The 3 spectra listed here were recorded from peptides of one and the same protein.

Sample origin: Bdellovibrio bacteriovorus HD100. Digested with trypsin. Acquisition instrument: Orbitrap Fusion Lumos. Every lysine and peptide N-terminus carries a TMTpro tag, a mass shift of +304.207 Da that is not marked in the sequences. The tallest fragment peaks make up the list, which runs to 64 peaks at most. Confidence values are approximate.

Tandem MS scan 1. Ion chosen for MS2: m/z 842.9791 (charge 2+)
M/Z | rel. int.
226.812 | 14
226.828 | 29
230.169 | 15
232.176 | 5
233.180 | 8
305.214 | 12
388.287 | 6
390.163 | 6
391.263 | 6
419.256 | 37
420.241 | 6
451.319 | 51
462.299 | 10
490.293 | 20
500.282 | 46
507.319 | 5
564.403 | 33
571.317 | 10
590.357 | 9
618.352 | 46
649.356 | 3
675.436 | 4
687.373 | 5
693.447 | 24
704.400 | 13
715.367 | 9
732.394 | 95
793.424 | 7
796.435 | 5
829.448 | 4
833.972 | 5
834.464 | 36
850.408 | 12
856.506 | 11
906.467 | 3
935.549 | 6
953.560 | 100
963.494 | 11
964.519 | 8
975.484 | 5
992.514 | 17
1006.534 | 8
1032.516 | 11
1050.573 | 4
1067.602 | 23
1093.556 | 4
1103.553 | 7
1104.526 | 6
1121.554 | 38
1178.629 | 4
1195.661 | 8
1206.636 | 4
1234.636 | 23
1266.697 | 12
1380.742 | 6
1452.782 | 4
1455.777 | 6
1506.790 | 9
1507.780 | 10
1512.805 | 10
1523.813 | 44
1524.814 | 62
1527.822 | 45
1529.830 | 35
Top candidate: NAQNPYELK 99%
Labelled peaks:
- y1+ +K, 451.319
- y2+ +L, 564.403
- y3+ +E, 693.447
- y4+ +Y, 856.506
- y5+ +P, 953.560
- y6+ +N, 1067.602
- y7+ +Q, 1195.661
- y8+ +A, 1266.697
- b1+ +N, 419.256
- b2+ +A, 490.293
- b3+ +Q, 618.352
- b4+ +N, 732.394
- b5+ +P, 829.448
- b6+ +Y, 992.514
- b7+ +E, 1121.554
- b8+ +L, 1234.636
- y3-H2O+, 675.436
- y4-NH3++, 420.241
- y5-H2O+, 935.549
- y6-NH3+, 1050.573
- y7-NH3+, 1178.629
- b4-NH3+, 715.367
- b6-NH3+, 975.484
- b7-NH3+, 1104.526
- a1+, 391.263
- a2+, 462.299
- a3+, 590.357
- a4+, 704.400
- a6+, 964.519
- a7+, 1093.556
- a8+, 1206.636
- prec-H2O++, 833.972
- prec-NH3++, 834.464
- internal PYE, 390.163
- tag ion, 305.214

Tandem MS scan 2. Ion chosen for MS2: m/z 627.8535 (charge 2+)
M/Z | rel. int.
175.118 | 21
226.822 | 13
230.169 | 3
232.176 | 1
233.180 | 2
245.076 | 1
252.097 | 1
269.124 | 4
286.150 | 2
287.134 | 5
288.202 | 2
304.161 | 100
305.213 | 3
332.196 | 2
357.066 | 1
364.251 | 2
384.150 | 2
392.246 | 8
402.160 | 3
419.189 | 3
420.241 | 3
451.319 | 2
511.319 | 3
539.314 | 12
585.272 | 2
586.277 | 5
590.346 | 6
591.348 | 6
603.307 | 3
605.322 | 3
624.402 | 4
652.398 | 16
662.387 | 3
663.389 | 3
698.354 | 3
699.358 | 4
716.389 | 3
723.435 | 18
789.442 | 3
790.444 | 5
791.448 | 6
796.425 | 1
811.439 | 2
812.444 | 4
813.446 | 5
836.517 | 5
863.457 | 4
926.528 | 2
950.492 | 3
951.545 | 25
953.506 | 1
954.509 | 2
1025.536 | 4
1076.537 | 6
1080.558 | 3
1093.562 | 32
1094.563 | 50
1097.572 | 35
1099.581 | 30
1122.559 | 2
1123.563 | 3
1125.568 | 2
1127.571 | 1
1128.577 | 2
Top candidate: SFIALDER 99%
Labelled peaks:
- y1+ +R, 175.118
- y2+ +E, 304.161
- y3+ +D, 419.189
- y5+ +AL, 603.307
- y6+ +I, 716.389
- y7+ +F, 863.457
- b1+ +S, 392.246
- b2+ +F, 539.314
- b3+ +I, 652.398
- b4+ +A, 723.435
- b5+ +L, 836.517
- b6+ +D, 951.545
- y2-H2O+, 286.150
- y2-NH3+, 287.134
- y3-NH3+, 402.160
- y5-NH3+, 586.277
- a1+, 364.251
- a2+, 511.319
- a3+, 624.402
- internal DE, 245.076
- internal FIA, 332.196
- tag ion, 305.213

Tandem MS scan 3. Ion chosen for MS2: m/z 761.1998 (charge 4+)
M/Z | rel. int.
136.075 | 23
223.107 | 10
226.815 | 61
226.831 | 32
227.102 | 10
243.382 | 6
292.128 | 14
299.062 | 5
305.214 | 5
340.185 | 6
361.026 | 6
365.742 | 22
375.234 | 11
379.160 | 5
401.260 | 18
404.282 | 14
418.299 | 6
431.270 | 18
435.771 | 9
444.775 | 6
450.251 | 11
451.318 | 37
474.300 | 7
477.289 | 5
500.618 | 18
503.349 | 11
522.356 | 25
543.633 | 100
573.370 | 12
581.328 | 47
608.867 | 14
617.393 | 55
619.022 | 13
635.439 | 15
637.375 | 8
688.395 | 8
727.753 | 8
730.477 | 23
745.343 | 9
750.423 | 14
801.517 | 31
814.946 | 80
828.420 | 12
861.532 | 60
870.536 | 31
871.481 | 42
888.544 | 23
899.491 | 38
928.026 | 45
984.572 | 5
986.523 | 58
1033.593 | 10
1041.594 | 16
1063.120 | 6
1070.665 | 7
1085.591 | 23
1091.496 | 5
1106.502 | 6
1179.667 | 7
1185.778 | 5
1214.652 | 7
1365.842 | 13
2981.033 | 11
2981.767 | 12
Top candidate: HKGSPTGPEEILINVPELAK 99%
Labelled peaks:
- y1+ +K, 451.318
- y2+ +A, 522.356
- y3+ +L, 635.439
- y5+ +PE, 861.532
- y5++, 431.270
- b6++, 608.867
- b7++ +G, 637.375
- b9++ +PE, 750.423
- b9+++, 500.618
- b10++ +E, 814.946
- b10+++, 543.633
- b11++ +I, 871.481
- b11+++, 581.328
- b12++ +L, 928.026
- b12+++, 619.022
- b13++ +I, 984.572
- b14++ +N, 1041.594
- b15+++ +V, 727.753
- internal PE, 227.102
- internal PEL, 340.185
- tag ion, 305.214

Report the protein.
PtrB protein (ptrB, Q6MII2).

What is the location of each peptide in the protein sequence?
HKGSPTGPEEILINVPELAK (120-139), SFIALDER (343-350), NAQNPYELK (363-371).

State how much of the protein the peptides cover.
Residue count: 37 covered of 697 total (5%).